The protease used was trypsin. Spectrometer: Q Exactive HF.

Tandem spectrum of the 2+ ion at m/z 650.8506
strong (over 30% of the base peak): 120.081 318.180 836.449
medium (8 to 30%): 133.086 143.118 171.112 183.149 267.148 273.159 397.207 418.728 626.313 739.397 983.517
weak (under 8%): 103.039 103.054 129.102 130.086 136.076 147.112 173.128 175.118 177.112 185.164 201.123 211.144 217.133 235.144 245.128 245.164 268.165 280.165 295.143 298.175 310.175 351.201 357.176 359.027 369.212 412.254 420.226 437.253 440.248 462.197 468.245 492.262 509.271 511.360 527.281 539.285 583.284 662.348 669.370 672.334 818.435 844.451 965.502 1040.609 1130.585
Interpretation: GIFFPLSAASYK, 0.99
PTMs: none | Monoisotopic mass: 1299.6863 Da | Error: +0.2 ppm | Order not shown by the fragments: G1-I2
Peaks accounted for: 120.081 is imm(F), 129.102 is y1-H2O, 130.086 is y1-NH3, 136.076 is imm(Y), 143.118 is a2, 147.112 is y1, 171.112 is b2, 173.128 is internal LS-CO, 183.149 is internal PL-CO, 201.123 is internal LS, 211.144 is internal PL, 217.133 is internal FP-CO, 245.128 is internal FP, 267.148 is internal FF-CO, 280.165 is internal PLS-H2O, 295.143 is internal FF, 298.175 is internal PLS, 310.175 is y2, 318.180 is b3, 369.212 is internal PLSA, 397.207 is y3, 418.728 is y8++, 440.248 is internal PLSAA, 468.245 is y4, 492.262 is y9++, 527.281 is internal PLSAAS, 539.285 is y5, 626.313 is y6, 739.397 is y7, 818.435 is y8-H2O, 836.449 is y8, 965.502 is y9-H2O, 983.517 is y9, 1130.585 is y10